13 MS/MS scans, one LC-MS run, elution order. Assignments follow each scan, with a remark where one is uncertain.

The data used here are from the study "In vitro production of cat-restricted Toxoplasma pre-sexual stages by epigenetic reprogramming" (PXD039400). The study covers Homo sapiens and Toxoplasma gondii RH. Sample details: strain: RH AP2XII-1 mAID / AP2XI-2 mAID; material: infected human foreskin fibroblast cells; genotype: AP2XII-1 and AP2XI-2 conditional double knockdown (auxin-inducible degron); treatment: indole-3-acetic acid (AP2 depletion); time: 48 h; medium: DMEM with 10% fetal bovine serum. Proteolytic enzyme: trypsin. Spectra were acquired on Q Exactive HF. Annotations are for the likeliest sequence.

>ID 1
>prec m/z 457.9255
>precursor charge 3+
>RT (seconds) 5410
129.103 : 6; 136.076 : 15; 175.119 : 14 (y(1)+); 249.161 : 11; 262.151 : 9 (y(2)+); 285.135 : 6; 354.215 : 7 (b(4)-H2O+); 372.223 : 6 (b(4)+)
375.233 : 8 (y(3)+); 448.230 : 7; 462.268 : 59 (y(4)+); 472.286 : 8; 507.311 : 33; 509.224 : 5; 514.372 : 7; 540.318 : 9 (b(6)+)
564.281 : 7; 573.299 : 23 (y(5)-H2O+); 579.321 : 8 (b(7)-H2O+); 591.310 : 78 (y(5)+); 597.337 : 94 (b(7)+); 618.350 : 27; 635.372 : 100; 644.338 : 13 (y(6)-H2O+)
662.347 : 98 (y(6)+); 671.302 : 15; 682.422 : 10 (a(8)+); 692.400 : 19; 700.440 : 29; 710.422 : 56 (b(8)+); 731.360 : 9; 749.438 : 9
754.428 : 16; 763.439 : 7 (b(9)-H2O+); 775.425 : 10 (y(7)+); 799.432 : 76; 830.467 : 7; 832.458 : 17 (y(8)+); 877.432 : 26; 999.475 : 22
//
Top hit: KGVSPAGLAESLSR (99%)
Organism: Toxoplasma gondii

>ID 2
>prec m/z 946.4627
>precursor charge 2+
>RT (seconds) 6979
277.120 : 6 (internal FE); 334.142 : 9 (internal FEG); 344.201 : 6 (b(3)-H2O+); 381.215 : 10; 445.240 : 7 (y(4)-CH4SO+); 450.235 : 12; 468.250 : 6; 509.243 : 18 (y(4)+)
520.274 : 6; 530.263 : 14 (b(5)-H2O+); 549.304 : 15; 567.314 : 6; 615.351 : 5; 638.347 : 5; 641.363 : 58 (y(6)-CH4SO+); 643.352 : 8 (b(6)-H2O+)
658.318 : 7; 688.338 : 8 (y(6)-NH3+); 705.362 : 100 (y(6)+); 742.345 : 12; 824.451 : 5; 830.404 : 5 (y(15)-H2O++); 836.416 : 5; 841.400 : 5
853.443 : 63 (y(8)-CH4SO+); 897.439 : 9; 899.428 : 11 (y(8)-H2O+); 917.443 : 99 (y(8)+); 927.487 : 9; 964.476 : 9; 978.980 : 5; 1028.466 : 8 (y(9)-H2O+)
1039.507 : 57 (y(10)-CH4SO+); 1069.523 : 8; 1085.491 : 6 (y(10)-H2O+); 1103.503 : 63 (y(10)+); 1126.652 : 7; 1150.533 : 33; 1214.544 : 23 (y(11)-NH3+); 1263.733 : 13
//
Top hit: LTFEGLQGEPDPVM(ox)NTK (90%)

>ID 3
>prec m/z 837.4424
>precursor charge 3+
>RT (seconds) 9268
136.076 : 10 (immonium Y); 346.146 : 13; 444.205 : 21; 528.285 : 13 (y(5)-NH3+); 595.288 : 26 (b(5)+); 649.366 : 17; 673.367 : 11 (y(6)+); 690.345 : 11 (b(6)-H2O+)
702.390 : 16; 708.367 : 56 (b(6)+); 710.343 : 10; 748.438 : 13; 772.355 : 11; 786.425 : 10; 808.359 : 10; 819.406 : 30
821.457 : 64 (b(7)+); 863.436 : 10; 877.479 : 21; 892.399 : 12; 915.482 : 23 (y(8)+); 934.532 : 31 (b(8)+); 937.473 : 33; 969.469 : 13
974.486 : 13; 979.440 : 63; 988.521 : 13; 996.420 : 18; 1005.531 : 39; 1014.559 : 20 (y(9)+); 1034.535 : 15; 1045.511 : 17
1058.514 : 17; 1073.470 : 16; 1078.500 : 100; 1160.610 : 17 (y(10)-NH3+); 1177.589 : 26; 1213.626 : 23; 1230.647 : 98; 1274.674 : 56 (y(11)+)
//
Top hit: TLNHELILQSSPYVELQQQAAK (90%)
Organism: Toxoplasma gondii
Likely co-fragmented peptide: QLSNPQQEVQNIFK, 2+, precursor 836.94. Ions: y(5)+ 649.366, y(6)+ 748.438, y(7)+ 877.479, y(8)+ 1005.531, y(10)+ 1230.647

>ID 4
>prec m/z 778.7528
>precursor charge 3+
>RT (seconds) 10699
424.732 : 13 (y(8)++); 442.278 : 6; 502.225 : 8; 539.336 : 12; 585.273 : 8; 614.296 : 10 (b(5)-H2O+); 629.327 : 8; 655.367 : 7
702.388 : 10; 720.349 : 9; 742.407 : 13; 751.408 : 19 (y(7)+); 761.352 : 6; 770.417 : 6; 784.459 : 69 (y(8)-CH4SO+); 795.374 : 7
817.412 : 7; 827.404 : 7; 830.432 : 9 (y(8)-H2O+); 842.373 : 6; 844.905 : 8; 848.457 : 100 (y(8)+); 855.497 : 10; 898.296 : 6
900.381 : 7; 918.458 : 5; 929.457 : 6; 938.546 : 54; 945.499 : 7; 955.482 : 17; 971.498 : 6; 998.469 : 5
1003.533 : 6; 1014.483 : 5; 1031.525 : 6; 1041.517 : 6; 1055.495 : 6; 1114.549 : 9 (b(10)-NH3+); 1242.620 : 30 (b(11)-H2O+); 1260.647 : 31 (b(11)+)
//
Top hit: EQFNISLNKGEIIPGSLM(ox)TVK (60%) or something unlisted (40%)

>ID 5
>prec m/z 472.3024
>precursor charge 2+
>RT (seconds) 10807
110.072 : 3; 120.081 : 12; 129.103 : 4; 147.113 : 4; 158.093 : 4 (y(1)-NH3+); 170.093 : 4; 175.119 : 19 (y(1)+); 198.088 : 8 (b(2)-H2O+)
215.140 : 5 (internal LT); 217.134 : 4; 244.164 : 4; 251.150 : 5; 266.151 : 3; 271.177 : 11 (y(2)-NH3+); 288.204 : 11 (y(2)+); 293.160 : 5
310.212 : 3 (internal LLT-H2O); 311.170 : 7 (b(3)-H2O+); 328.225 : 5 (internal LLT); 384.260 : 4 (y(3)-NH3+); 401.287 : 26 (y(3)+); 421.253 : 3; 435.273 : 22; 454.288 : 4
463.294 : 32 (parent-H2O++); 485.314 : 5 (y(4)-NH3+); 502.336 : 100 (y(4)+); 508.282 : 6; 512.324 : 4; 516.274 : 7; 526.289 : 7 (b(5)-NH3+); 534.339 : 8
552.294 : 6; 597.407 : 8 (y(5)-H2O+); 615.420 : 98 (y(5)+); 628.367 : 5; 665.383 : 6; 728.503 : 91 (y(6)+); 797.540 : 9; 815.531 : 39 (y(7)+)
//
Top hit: QSLLTLLR (99%)
Organism: Toxoplasma gondii

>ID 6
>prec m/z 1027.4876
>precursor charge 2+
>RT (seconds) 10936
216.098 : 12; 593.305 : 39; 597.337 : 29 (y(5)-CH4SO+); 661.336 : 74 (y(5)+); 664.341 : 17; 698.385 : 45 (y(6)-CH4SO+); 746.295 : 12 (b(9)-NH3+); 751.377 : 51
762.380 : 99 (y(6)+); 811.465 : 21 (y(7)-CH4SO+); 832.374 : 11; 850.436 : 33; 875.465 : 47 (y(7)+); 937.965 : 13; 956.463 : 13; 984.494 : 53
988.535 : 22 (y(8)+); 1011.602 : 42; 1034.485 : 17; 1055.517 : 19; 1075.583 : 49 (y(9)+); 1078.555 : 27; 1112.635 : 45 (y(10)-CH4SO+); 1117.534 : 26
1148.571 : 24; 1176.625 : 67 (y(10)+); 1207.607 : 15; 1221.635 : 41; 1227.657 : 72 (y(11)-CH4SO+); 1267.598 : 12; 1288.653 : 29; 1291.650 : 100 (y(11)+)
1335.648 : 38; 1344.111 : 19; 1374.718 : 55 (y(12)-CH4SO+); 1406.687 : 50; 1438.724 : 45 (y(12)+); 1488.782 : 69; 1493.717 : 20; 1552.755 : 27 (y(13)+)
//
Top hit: GAGAGGMNFDTSLITPEM(ox)LR (90%)

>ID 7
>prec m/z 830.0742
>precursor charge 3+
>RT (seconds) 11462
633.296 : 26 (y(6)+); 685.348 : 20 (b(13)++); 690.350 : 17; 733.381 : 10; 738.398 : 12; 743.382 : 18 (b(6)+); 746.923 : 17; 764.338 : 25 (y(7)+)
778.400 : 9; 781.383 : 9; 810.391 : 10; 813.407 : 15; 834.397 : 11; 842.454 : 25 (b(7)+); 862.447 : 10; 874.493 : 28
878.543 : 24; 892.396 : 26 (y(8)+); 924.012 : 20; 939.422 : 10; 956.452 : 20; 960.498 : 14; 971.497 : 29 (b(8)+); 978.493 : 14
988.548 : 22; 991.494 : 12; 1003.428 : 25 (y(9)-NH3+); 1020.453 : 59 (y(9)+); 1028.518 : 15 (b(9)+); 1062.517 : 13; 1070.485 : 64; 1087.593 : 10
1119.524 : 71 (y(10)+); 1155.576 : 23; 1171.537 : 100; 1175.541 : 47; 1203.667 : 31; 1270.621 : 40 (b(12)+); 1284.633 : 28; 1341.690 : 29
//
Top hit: SRVDVWVEGAGNVVQQMGQDASR (90%)
Organism: Toxoplasma gondii

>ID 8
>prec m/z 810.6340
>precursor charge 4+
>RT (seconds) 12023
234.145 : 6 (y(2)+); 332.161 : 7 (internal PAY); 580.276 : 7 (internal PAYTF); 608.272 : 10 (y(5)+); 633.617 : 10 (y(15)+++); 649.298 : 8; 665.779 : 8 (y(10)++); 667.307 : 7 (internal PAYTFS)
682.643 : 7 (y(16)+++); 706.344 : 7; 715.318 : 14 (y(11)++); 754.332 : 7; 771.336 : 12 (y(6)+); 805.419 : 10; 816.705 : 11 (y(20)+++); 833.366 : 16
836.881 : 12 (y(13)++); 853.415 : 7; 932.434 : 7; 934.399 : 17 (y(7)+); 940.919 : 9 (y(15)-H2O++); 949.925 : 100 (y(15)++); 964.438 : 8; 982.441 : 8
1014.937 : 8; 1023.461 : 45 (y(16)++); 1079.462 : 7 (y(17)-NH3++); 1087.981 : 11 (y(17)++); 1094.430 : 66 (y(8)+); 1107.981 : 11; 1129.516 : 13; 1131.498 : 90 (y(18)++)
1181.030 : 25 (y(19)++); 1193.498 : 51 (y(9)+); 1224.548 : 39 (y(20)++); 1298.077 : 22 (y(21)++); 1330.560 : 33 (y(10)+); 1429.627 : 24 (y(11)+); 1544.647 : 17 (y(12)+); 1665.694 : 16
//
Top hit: VLPAYTFSVSEFPEKDVHVC(cam)YYC(cam)VDSK (99%)
Organism: Toxoplasma gondii

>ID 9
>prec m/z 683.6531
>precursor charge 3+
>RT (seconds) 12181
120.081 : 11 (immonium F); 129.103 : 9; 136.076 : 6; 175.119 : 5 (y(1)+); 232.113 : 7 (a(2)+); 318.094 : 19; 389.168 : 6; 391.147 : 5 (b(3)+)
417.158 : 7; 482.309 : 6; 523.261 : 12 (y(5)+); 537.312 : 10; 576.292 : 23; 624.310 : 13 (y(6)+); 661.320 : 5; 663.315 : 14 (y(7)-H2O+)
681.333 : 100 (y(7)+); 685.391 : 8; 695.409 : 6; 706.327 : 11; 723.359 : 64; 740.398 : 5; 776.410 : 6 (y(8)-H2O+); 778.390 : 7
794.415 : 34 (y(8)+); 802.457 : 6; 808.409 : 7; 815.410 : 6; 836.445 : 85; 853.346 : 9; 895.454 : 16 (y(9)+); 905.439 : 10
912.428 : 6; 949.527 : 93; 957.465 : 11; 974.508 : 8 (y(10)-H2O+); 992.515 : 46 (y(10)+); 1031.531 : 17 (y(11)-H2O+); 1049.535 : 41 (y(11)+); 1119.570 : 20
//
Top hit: C(cam)VMSNFNFGPTLGTGSFGR (99%)
Organism: Toxoplasma gondii

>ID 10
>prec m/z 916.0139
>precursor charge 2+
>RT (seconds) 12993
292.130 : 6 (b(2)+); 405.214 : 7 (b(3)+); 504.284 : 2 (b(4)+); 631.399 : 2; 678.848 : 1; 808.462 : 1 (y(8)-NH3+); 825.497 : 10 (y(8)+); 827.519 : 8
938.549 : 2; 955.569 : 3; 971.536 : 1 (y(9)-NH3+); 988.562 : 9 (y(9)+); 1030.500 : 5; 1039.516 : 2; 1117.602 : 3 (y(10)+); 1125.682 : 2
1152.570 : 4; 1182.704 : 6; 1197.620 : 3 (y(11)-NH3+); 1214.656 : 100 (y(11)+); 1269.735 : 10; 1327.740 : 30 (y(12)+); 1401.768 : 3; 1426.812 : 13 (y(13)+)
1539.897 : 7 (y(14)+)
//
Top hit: YQLVLPEYPGIQGVVR (99%)
Organism: Toxoplasma gondii
Likely co-fragmented peptide: TYYMSGGLQPVPIVFR, 2+, precursor 914.48. Ions: y(5)+ 631.399, y(7)+ 827.519, y(8)+ 955.569, y(10)+ 1125.682, y(11)+ 1182.704, y(12)+ 1269.735

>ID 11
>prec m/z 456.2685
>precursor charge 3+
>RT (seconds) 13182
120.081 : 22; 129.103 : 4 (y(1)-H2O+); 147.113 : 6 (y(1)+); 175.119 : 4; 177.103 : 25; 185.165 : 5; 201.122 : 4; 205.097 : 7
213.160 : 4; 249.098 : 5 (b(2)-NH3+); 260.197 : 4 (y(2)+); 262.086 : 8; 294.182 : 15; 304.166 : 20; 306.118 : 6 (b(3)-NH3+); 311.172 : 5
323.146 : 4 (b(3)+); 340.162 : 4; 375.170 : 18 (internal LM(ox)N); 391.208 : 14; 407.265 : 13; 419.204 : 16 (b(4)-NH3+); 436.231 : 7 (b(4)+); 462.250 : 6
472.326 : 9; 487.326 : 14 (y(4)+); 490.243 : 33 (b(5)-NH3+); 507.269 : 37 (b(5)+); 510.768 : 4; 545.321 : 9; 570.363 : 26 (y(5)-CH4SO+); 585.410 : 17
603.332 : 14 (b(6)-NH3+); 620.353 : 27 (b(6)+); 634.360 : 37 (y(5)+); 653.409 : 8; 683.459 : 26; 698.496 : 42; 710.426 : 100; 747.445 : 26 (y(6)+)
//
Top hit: QHGLALLM(ox)NLLK (99%)

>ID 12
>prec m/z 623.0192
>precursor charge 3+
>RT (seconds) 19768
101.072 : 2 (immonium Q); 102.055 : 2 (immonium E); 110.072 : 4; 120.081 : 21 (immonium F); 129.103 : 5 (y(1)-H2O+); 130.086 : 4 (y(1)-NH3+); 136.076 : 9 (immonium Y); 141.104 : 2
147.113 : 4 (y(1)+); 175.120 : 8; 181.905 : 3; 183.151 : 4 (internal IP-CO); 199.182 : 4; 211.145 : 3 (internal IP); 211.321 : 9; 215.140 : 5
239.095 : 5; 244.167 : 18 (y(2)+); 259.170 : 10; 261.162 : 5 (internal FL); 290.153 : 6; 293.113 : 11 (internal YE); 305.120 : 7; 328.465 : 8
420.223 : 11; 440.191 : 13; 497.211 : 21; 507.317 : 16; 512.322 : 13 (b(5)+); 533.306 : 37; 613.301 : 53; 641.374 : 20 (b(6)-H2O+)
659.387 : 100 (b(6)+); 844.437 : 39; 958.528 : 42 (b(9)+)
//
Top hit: KQLAAFLEGFYEIIPK (90%)
Organism: Homo sapiens

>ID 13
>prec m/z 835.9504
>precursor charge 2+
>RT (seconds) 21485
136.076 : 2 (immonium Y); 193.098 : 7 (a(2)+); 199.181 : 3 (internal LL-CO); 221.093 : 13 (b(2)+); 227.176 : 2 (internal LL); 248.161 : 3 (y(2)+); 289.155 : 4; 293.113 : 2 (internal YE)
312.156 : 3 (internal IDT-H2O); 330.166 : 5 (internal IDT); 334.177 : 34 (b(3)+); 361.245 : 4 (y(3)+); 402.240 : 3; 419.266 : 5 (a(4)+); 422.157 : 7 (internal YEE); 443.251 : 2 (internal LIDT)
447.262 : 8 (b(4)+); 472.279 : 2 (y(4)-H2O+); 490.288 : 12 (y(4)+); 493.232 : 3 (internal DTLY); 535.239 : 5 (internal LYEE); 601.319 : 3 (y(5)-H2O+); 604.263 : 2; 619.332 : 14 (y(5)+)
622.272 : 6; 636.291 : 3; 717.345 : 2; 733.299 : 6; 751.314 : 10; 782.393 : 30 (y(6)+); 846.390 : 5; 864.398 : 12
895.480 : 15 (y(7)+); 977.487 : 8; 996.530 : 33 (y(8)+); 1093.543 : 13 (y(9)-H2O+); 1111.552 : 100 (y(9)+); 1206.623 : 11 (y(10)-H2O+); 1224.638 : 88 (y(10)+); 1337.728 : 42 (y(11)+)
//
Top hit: GYLLIDTLYEELTK (99%)